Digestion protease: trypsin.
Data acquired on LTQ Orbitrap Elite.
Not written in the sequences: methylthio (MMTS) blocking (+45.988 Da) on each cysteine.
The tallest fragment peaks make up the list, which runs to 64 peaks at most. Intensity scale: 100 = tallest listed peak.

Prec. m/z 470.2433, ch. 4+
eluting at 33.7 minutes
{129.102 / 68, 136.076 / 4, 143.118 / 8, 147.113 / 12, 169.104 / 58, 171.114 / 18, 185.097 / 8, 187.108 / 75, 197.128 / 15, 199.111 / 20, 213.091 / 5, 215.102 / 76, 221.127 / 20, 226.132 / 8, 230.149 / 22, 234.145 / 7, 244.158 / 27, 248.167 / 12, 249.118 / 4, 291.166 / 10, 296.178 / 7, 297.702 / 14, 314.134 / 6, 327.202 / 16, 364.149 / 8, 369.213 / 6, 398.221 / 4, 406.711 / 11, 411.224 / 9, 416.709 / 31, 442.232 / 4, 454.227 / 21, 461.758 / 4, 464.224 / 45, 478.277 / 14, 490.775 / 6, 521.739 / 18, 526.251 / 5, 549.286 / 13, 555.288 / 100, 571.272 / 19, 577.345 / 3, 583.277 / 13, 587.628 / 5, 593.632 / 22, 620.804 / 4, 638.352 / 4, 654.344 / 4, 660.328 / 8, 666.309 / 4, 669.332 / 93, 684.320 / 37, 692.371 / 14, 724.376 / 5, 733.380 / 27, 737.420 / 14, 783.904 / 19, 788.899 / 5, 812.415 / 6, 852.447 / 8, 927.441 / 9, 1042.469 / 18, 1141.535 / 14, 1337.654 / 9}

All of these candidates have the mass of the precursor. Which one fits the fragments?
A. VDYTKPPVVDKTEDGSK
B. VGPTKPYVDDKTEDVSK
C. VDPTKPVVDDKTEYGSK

Answer: C

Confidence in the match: 99%
Interpreted peaks: y15+++ 555.29; y12++ 669.33; b2 215.10; a2 187.11; y1-H2O 129.10; y8++ 464.22; y6 684.32; y13++ 733.38; int. TK 230.15; y16+++ 593.63; y4 454.23; y14++ 783.90; y10++ 571.27; y9++ 521.74; y9 1042.47; int. PTK 327.20; int. PV 197.13; b7 737.42; y10 1141.54; y5 583.28; y1 147.11; y7++ 406.71; y3 291.17; y12 1337.65; y8 927.44; int. PVVD 411.22; y12-H2O++ 660.33; y2 234.15; y7 812.42; int. DPT 314.13; b7++ 369.21; y13-H2O++ 724.38; int. PVVDD 526.25; int. DPTK 442.23; immonium Y 136.08; int. PVVDDK 654.34; y6-H2O 666.31; b6 638.35; y11++ 620.80